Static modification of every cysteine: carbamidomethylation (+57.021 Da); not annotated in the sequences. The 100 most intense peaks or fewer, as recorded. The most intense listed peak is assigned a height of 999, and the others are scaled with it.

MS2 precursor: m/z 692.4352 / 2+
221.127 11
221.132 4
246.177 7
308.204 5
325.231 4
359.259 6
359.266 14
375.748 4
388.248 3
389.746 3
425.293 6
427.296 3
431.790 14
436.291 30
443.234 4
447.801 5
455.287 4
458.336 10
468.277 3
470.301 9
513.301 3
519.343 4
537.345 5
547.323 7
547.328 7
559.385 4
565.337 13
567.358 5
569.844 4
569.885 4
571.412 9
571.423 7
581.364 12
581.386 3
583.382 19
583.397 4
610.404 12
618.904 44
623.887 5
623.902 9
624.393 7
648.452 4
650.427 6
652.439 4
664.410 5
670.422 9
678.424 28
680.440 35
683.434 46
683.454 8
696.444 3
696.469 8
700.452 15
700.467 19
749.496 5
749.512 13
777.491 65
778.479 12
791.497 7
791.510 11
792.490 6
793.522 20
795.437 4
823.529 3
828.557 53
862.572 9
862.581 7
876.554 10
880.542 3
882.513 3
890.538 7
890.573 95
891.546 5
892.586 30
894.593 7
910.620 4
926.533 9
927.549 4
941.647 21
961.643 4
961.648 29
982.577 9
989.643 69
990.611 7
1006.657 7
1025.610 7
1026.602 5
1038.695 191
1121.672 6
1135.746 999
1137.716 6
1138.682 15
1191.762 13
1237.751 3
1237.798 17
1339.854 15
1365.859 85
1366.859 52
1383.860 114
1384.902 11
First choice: FTPPIKELVLVK
Match probability: 99%
Other candidates: none
Theoretical neutral mass: 1382.8537 Da | Share of listed intensity explained: 66% | Cleavages seen: 11 of 11 | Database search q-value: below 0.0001 | Observed mass: 1382.856 Da | Order taken from the database: none
What each peak is: 221.13: a2; 246.18: y2; 359.27: y3; 436.29: PPIK internal; 443.23: b4; 455.29: ELVL internal; 458.34: y4; 470.30: KELV internal; 513.30: b9(2+); 565.34: PPIKE internal; 569.84: b10(2+); 571.42: y5; 581.36: PIKEL internal; 618.90: y11(2+); 678.42: PPIKEL internal; 680.44: PIKELV internal; 683.43: prec-18(2+); 700.47: y6; 795.44: b7-18; 828.56: y7; 926.53: b8; 941.65: y8; 1025.61: b9; 1038.70: y9; 1121.67: b10-17; 1135.75: y10; 1138.68: b10; 1237.75: b11; 1383.86: prec

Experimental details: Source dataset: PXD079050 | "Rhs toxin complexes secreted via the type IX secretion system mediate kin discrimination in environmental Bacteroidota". Biological source: Chryseobacterium nematophagum. Sample details: material: culture supernatant (secreted proteins); time: overnight culture; extract: TCA precipitation. The protein sample was treated with trypsin for digestion. These spectra were measured on timsTOF HT.